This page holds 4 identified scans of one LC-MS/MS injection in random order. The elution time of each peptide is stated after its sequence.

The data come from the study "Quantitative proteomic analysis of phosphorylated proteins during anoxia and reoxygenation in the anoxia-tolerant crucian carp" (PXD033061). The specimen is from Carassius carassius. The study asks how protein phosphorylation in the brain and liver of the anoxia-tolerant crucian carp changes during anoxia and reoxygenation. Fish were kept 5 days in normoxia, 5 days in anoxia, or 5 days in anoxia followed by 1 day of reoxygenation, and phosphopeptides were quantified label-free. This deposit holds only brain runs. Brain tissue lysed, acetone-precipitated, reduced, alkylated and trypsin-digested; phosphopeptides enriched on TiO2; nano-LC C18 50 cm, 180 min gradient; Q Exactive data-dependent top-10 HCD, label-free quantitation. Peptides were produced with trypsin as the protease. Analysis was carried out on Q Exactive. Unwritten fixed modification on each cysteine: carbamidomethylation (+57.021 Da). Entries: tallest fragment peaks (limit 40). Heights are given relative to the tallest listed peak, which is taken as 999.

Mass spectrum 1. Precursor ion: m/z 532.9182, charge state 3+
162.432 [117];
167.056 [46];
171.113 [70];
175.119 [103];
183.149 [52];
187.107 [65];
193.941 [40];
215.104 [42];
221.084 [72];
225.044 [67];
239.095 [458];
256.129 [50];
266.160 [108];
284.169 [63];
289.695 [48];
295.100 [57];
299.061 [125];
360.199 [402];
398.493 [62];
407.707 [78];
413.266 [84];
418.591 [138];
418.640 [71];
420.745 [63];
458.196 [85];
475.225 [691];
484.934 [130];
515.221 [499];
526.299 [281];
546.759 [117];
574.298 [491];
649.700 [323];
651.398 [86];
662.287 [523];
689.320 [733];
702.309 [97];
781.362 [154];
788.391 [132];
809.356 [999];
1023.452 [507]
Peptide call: NREDFFVDVN(+0.98)GQR
Probability correct: 99%
Could also be: -
Peak annotations:
mz,ion
175.119,y1
187.107,internal VD-CO
215.104,internal VD
360.199,y3
458.196,y4-NH3
475.225,y4
515.221,b4
574.298,y5
662.287,b5
689.320,y6
781.362,a6
788.391,y7
809.356,b6
1023.452,b8
tR = 66.5 min

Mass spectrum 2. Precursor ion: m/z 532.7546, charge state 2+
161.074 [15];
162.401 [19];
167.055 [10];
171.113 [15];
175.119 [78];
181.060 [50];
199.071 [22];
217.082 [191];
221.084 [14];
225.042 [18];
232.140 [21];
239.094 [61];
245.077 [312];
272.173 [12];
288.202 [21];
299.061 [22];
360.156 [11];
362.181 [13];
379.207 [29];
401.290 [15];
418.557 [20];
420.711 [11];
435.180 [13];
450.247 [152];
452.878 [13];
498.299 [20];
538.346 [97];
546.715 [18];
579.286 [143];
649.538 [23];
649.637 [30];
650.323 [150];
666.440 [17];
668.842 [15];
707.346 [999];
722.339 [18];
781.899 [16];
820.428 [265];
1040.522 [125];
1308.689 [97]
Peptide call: DEIGAEAFGR
Probability correct: 99%
Could also be: -
Peak annotations:
mz,ion
171.113,internal IG
175.119,y1
217.082,a2
232.140,y2
245.077,b2
362.181,y3-NH3
379.207,y3
450.247,y4
579.286,y5
650.323,y6
707.346,y7
820.428,y8
tR = 58.0 min

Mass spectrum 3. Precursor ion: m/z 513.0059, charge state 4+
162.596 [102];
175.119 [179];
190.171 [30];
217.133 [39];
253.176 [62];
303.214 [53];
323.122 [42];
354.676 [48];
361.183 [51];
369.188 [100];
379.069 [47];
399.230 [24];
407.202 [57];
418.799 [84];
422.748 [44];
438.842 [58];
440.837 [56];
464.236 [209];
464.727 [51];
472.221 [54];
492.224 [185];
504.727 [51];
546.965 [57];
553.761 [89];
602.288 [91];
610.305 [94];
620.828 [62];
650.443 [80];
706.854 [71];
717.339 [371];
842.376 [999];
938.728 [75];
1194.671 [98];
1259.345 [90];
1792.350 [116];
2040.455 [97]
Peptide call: RPDHKN(+0.98)GHYIIPQMADR
Probability correct: 90%
Could also be: -
Peak annotations:
mz,ion
175.119,y1
361.183,y3
369.188,b3
407.202,b10³⁺
492.224,y4
553.761,b9²⁺
610.305,b10²⁺
706.854,b12-NH3²⁺
717.339,y6
tR = 27.5 min

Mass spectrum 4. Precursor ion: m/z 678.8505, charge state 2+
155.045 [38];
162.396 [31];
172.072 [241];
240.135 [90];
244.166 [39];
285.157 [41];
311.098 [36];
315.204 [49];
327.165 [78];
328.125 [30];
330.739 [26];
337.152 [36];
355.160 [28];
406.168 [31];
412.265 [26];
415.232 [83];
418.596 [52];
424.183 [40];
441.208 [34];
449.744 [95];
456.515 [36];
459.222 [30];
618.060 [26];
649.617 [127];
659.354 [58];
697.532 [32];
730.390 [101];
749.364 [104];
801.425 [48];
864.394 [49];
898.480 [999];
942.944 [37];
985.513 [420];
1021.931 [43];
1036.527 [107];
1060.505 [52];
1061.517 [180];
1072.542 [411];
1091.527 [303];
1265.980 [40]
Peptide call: GNLSSPAAIMGNPK
Probability correct: 99%
Could also be: -
Peak annotations:
mz,ion
155.045,b2-NH3
172.072,b2
240.135,internal PAA
244.166,y2
285.157,b3
327.165,internal SPAA
355.160,b4-NH3
415.232,y4
441.208,b5-H2O
449.744,y9²⁺
459.222,b5
659.354,y6
730.390,y7
801.425,y8
898.480,y9
985.513,y10
1072.542,y11
tR = 57.6 min